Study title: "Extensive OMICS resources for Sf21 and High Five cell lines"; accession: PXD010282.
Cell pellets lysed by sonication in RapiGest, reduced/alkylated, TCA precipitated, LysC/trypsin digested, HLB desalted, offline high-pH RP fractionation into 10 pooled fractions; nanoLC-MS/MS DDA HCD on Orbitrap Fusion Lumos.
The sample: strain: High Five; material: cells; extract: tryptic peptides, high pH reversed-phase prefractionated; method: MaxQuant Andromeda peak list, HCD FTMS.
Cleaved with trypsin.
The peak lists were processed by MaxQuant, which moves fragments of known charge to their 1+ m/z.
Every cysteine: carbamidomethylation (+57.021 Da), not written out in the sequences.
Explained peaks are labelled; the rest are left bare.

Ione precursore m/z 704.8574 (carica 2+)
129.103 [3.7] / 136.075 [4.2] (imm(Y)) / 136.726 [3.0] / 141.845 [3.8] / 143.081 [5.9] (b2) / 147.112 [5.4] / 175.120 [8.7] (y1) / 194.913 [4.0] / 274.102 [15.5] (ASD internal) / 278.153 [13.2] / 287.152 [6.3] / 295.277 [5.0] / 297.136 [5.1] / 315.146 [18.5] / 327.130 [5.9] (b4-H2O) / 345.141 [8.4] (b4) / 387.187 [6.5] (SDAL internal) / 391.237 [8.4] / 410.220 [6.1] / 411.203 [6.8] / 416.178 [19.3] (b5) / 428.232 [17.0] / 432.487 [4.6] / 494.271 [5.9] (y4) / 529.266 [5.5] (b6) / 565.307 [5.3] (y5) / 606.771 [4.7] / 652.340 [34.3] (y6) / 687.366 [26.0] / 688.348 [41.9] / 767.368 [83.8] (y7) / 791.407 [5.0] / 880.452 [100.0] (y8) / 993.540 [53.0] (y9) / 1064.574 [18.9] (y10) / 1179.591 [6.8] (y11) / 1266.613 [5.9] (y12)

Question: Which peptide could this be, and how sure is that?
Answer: AASDALIDSAGYVR (confidence 99%)

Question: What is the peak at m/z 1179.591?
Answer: It is y11 at m/z 1179.591: the last 11 residues (DALIDSAGYVR), charge 1+.

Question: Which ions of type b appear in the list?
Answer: b2, b4, b5 and b6.